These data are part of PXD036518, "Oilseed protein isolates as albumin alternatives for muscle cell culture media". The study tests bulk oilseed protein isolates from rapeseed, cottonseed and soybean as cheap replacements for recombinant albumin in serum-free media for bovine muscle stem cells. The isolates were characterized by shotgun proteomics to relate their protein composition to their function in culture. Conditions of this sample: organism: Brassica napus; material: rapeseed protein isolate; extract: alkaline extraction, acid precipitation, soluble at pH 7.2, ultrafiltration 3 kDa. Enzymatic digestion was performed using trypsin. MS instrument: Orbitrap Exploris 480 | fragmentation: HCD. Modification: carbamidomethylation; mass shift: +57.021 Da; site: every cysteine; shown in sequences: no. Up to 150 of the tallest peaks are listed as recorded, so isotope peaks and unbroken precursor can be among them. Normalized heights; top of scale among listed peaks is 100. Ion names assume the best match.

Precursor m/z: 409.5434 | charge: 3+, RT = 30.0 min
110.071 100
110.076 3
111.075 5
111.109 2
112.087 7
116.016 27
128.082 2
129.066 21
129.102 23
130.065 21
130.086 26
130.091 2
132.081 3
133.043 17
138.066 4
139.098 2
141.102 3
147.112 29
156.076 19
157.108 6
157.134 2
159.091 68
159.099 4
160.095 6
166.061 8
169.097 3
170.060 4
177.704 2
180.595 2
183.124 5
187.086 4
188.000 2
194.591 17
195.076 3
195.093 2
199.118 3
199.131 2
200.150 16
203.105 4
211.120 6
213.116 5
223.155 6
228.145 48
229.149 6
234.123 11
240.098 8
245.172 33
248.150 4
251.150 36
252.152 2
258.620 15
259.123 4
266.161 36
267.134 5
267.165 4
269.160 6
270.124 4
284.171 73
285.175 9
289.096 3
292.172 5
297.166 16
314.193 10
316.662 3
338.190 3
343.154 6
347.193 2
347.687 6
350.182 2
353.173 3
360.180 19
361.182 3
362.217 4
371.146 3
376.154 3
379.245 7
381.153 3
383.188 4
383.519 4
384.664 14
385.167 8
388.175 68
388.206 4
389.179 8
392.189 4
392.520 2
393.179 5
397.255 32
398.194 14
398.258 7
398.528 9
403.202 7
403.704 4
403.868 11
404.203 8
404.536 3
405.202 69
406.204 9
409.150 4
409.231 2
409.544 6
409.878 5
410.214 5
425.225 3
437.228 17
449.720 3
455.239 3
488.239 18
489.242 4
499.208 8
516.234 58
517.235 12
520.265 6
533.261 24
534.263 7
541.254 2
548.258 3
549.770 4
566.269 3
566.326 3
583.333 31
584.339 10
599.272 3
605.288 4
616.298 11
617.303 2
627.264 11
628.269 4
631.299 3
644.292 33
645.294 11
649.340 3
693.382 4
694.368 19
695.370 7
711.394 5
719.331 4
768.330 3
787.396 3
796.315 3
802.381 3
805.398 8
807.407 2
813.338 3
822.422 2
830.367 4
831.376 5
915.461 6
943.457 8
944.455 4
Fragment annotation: 147.112: y1 +K, 284.171: y2 +H, 397.255: y3 +L, 199.131: y3^2+, 583.333: y4 +W, 292.172: y4^2+, 711.394: y5 +Q, 228.145: b2 +RA, 388.175: b3 +C, 194.591: b3^2+, 516.234: b4 +Q, 258.620: b4^2+, 644.292: b5 +Q, 830.367: b6 +W, 943.457: b7 +L, 129.102: y1-H2O, 130.086: y1-NH3, 266.161: y2-H2O, 379.245: y3-H2O, 694.368: y5-NH3, 347.687: y5-NH3^2+, 822.422: y6-NH3, 211.120: b2-NH3, 371.146: b3-NH3, 499.208: b4-NH3, 627.264: b5-NH3, 813.338: b6-NH3, 200.150: a2, 360.180: a3, 488.239: a4, 616.298: a5, 802.381: a6, 915.461: a7, 403.868: parent-NH3^3+, 409.544: parent^3+, 223.155: LH-CO internal, 251.150: LH internal, 289.096: CQ internal, 437.228: WLH internal, 110.071: immonium H, 112.087: immonium R-NH3, 133.043: immonium C(cam), 159.091: immonium W, 111.075: immonium H iso1, 160.095: immonium W iso1, 195.093: b3^2+ iso1, 229.149: b2 iso1, 252.152: LH internal iso1, 259.123: b4^2+ iso1, 267.165: y2-H2O iso1, 285.175: y2 iso1, 361.182: a3 iso1, 389.179: b3 iso1, 398.258: y3 iso1, 404.203: parent-NH3^3+ iso1, 404.536: parent-NH3^3+ iso2, 409.878: parent^3+ iso1, 410.214: parent^3+ iso2, 489.242: a4 iso1, 517.235: b4 iso1, 584.339: y4 iso1, 617.303: a5 iso1, 628.269: b5-NH3 iso1, 645.294: b5 iso1, 695.370: y5-NH3 iso1, 831.376: b6 iso1, 944.455: b7 iso1
Suggested sequence: RACQQWLHK
Confidence: 0.99
Chemical formula: C53H83N19O13S
Monoisotopic mass: 1225.6138 Da
Error: -4.5 ppm
Explained intensity: 65%
Bonds covered: 7 of 8
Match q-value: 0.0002
Order not fixed by the main ion series: R1-A2